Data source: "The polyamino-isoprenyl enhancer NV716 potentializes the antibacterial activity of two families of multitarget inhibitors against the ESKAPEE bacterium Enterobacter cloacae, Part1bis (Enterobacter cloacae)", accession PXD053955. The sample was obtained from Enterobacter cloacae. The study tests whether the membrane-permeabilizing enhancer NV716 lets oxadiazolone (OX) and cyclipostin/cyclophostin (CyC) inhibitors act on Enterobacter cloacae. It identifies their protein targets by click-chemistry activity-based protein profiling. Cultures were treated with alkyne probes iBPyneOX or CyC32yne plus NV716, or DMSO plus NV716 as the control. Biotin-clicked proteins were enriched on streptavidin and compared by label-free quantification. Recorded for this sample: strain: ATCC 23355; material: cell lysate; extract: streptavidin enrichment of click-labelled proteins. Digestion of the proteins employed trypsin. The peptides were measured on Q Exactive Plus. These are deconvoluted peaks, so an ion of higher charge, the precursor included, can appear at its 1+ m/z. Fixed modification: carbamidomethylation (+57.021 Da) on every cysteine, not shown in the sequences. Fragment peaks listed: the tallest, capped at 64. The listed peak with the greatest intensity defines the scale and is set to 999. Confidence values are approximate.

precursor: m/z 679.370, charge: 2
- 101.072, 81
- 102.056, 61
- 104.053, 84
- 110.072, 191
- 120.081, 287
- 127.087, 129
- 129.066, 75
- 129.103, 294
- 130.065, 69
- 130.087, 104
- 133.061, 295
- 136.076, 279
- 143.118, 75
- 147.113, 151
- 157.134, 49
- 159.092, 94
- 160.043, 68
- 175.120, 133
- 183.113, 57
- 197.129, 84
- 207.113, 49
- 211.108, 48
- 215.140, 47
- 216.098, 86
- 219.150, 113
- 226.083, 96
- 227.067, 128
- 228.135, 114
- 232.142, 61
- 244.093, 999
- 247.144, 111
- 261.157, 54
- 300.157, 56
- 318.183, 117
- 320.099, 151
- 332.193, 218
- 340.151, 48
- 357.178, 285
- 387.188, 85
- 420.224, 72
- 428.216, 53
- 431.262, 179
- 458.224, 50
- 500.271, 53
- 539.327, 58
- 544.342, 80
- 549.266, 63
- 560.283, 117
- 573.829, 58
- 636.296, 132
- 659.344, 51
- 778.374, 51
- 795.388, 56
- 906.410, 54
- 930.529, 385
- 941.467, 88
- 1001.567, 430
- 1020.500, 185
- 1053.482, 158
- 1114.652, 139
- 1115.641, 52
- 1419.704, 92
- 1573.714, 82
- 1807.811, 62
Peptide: DQLASADIIVANK
Assignment confidence: near certain, 99%
Modifications: none | Theoretical neutral mass: 1356.7249 Da | Share of listed intensity explained: 47% | Order not shown by the fragments: D1-Q2, S5-I8
Annotation: 244.093 (b2), 1001.567 (y10), 930.529 (y9), 129.103 (y1-H2O), 357.178 (b3), 332.193 (y3), 431.262 (y4), 147.113 (y1), 1114.652 (y11), 227.067 (b2-NH3), 130.087 (y1-NH3), 226.083 (b2-H2O), 216.098 (a2), 387.188 (internal SADI), 101.072 (immonium Q), 544.342 (y5), 300.157 (internal ADI), 261.157 (y2), 428.216 (b4), 340.151 (b3-NH3)